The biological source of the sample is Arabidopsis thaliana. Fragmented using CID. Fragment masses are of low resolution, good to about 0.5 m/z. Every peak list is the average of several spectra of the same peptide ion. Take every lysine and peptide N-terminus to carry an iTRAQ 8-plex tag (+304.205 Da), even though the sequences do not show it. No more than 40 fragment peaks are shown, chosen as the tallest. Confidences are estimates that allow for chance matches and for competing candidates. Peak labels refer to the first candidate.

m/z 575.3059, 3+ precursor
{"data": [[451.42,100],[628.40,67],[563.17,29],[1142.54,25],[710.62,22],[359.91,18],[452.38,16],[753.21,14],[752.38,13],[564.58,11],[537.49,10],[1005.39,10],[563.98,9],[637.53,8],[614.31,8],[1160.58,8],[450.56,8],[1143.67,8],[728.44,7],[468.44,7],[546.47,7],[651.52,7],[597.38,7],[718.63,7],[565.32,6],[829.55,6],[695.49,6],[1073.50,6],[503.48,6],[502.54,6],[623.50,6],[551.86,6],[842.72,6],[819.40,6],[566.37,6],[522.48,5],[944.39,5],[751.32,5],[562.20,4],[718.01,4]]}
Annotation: y1 +K at 451.42 | y3 +SL at 651.52 | b1 +Y at 468.44 | b2 +E at 597.38 | b3 +M at 728.44 | b4 +T at 829.55 | b5 +D at 944.39 | b6 +E at 1073.50 | b6(2+) at 537.49 | b7 +S at 1160.58 | b8(2+) +L at 637.53 | y2-18 at 546.47 | b7-18 at 1142.54 | b8-18(2+) at 628.40 | y7(2+) or y2 at 564.58 | y1 M+1 at 452.38 | b7-18 M+1 at 1143.67
Best candidate: YEMTDESLK
Match confidence: 99%
Alternatives: none in contention
Modified residues: only the fixed ones
Monoisotopic mass: 1722.8960 Da
Matched intensity: 60%
Bonds covered: 8 of 8
Order not fixed by the main ion series: none